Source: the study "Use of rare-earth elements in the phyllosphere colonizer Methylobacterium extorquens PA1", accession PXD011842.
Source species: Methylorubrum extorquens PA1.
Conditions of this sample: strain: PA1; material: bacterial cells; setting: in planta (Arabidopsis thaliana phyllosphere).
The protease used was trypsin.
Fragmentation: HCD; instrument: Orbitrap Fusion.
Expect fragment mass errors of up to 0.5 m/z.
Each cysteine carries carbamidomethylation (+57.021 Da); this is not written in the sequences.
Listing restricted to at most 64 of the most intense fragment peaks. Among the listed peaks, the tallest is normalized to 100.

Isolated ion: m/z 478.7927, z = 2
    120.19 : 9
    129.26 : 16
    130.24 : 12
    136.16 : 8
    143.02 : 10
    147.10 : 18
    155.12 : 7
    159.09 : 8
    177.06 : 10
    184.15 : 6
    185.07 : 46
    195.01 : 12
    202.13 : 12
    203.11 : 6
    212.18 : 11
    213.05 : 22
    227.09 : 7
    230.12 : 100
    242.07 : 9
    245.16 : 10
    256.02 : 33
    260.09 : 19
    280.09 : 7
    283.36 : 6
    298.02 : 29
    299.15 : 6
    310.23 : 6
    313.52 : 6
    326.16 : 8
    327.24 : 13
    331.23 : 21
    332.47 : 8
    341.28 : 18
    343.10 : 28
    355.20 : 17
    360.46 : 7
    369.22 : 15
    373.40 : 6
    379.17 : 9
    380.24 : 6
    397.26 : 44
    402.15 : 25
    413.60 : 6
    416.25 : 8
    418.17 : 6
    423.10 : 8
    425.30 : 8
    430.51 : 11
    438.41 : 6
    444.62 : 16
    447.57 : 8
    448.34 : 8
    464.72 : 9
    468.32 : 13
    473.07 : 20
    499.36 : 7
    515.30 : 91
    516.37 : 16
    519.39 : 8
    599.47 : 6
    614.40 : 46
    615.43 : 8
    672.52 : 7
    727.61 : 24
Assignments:
y1 +K 147.10
y2 +L 260.09
y3 +A 331.23
y4 +A 402.15
y5 +L 515.30
y6 +V 614.40
y7 +L 727.61
b2 +DN 230.12
b3 +L 343.10
y2-H2O 242.07
b2-NH3 213.05
b3-NH3 326.16
a2 or y4^2+ 202.13
y5 iso1 516.37
y6 iso1 615.43
Plausible peptides: {"DNLVLAALK": "99%"}
Modified residues: none; Matched intensity: 44%; Cleavages seen: 7 of 8; Neutral mass: 955.571 Da